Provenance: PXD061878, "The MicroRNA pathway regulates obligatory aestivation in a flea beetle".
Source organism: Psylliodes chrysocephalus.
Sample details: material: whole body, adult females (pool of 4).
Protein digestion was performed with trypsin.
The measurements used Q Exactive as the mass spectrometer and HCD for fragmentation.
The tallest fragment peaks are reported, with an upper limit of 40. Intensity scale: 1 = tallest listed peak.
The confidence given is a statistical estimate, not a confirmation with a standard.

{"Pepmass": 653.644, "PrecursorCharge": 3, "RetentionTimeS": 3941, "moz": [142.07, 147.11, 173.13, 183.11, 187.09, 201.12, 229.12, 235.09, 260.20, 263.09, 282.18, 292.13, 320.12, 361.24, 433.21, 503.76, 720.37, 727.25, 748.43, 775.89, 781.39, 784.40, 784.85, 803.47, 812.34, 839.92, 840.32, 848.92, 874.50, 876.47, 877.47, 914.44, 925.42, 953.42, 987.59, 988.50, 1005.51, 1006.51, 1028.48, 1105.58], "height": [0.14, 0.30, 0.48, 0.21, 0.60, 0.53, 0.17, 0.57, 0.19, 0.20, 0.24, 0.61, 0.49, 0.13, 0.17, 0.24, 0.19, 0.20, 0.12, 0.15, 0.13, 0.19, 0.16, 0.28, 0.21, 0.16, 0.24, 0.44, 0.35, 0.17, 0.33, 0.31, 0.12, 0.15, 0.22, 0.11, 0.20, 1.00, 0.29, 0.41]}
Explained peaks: none made
Possible sequences: not identified